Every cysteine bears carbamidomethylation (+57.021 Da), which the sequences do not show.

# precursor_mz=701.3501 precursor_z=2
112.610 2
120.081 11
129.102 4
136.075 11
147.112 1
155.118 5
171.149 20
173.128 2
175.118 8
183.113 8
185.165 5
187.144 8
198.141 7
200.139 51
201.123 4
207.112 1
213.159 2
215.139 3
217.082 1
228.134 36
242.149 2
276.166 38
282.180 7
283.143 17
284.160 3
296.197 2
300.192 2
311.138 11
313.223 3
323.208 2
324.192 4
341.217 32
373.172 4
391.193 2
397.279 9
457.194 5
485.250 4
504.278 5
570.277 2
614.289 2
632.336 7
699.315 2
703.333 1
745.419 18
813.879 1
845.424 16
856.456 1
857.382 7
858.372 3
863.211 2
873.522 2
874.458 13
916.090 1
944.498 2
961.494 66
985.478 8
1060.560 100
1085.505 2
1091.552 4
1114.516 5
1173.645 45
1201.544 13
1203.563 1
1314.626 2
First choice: FYFVPTEELEK (prob. 0.90)
Modifications: none
Explained intensity: 11%
Bond coverage: 4 of 10
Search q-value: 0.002
From protein: Phosphorylase b kinase regulatory subunit (A0A3Q0KRG1)
Residues: 377-387
Taxon: Schistosoma mansoni
Neutral mass: 1400.686 Da
Residues whose order the peaks leave open: F1-Y2, P5-E10
Annotation: 283.143 is a(2) | 845.424 is y(7) | 311.138 is b(2) | 120.081 is imm(F) | 136.075 is imm(Y) | 129.102 is y(1)-H2O | 1091.552 is y(9) | 944.498 is y(8) | 147.112 is y(1)
Looks chimeric with: NLIVSELQLDTR [z=2] - 175.118 is y(1) | 228.134 is b(2) | 276.166 is y(2) | 341.217 is b(3) | 391.193 is y(3) | 504.278 is y(4) | 632.336 is y(5) | 745.419 is y(6) | 874.458 is y(7) | 961.494 is y(8) | 1060.560 is y(9) | 1173.645 is y(10)

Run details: Species sampled: Schistosoma mansoni. Experimental condition: material: esophageal fragment of adult worm; time: adult, 45 days after mouse infection. The protein sample was treated with trypsin for digestion. Acquisition instrument: Q Exactive HF.